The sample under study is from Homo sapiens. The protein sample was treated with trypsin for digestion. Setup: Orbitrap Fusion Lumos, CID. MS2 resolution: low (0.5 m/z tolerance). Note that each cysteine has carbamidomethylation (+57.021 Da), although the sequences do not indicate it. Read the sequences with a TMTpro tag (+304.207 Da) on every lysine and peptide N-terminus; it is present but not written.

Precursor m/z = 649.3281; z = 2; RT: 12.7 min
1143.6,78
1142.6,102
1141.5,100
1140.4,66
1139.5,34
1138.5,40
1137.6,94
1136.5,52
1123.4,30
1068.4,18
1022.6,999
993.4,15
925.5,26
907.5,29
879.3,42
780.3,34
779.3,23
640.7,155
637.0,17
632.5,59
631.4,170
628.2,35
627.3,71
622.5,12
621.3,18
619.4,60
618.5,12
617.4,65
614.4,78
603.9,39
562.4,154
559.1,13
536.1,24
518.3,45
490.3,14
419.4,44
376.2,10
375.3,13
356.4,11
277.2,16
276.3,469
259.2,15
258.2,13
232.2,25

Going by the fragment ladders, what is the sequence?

The precursor, m/z 649.3281 with charge state 2+, has neutral mass 1296.642 Da.

y ions: C-terminus first, starting mass water plus a proton (19.018):
y2 276.3: +257.3 = maybe A + W, or C(+57.02) + P, or E + Q, or R + T; order not shown
y ion 780.3: +504.0 = a gap, not read here
y ion 879.3: +99.0 = V
Interval from the last y ion to the full peptide (MH+): 418.3 = N with the terminal +304.21

From the N-terminus, the b series, with one proton (1.007) as its origin:
b1 419.4: +418.4 = N with the terminal +304.21
b2 518.3: +98.9 = V
b3 619.4: +101.1 = T
b4 779.3: +159.9 = C(+57.02)
b5 907.5: +128.2 = Q
b6 1022.6: +115.1 = D
b7 1123.4: +100.8 = T
The gap from the last b ion to the whole peptide (MH+, less water) is 156.2, which corresponds to R

We match the spectrum to NVTCQDTR, calculated mass 1296.642 Da.

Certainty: confident, 99%
Peak assignments:
mz,ion
1022.6,b6
276.3,y2
640.7,prec-H2O(2+)
619.4,b3
518.3,b2
419.4,b1
879.3,y7
780.3,y6
1123.4,b7
907.5,b5
779.3,b4